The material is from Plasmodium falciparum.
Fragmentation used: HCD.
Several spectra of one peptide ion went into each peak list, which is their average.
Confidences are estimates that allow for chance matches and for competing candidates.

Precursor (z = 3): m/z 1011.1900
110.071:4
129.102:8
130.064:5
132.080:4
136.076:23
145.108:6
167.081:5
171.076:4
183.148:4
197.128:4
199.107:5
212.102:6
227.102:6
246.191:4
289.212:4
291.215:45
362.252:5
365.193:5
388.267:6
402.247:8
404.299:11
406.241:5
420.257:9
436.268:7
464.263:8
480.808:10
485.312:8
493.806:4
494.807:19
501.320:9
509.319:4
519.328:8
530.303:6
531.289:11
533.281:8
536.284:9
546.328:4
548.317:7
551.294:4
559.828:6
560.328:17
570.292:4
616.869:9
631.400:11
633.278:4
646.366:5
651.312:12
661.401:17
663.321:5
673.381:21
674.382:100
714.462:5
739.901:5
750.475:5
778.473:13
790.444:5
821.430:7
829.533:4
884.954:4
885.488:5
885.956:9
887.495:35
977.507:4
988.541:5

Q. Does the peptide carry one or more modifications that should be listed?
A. Yes; an iTRAQ 4-plex tag on the N-terminus, an iTRAQ 4-plex tag on K3, carbamidomethylation on C14 and an iTRAQ 4-plex tag on K21.

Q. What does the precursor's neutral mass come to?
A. 3030.548 Da, found by subtracting 1.00728 from the m/z and multiplying the difference by 3.

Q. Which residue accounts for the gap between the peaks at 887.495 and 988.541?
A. The spacing of 101.046 matches threonine (T), whose residue mass is 101.048.

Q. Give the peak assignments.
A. 291.215 = y1 +K[iTRAQ4plex]; 420.257 = y2 +E; 548.317 = y3 +Q; 661.401 = y4 +L; 790.444 = y5 +E; 887.495 = y6 +P; 988.541 = y7 +T; 631.400 = b3 +[iTRAQ4plex]-DVK[iTRAQ4plex]; 778.473 = b4 +F; 494.807 = b6^2 +PL; 560.328 = b7^2 +M; 616.869 = b8^2 +L; 674.382 = b9^2 +D; 739.901 = b10^2 +M; 821.430 = b11^2 +Y; 885.956 = b12^2 +E; 402.247 = y2-H2O; 530.303 = y3-H2O; 531.289 = y3-NH3; 750.475 = a4; 199.107 = int. TP; 227.102 = int. PE; 570.292 = int. PLMLD; 136.076 = immonium Y; 145.108 = intact tag

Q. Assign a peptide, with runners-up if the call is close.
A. [iTRAQ4plex]-DVK[iTRAQ4plex]FPLMLDMYELC[Carbamidomethyl]TPELQEK[iTRAQ4plex]
ID confidence: 0.99
Runners-up: none